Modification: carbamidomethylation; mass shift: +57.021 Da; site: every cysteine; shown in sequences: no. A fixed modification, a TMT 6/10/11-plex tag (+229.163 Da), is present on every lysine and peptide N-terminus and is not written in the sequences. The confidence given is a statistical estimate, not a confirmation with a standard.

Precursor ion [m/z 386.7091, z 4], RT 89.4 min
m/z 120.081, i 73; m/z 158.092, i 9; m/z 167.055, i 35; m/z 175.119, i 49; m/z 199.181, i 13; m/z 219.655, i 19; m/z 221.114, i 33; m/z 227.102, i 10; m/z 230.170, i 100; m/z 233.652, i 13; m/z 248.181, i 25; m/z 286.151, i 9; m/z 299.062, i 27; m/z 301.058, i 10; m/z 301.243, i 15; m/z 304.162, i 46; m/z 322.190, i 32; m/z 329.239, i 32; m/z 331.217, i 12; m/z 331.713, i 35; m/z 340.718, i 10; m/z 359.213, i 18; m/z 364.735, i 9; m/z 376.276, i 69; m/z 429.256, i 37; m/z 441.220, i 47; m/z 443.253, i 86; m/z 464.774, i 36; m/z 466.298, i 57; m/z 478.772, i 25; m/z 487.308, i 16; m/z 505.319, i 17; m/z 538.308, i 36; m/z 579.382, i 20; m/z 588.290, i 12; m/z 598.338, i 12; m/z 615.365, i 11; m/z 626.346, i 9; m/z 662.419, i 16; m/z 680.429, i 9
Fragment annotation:
y1: 175.12
y2: 304.16
y3: 441.22
y3 2+: 221.11
y4: 588.29
b1: 359.21
b3 2+: 322.19
b5 2+: 443.25
b6 2+: 478.77
y1-NH3: 158.09
y2-H2O: 286.15
b3-NH3: 626.35
a1: 331.22
imm F: 120.08
cleaved tag: 230.17
Ranked matches:
#1 EQRLEAFHER | confident
PTMs: only the fixed ones
Theoretical neutral mass: 1542.8106 Da
Precursor error: -2.1 ppm
Bonds covered: 7 of 9
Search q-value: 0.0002
Source protein: Scaffold attachment factor B2 (SAFB2, Q14151)
Taxon: Homo sapiens
Observed mass: 1542.807 Da
Order not fixed by the main ion series: Q2-R3, L4-E5

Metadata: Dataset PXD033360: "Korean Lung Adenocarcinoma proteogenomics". Species of origin: Homo sapiens. The proteins had been digested by trypsin. Spectra were recorded on Q Exactive using HCD fragmentation.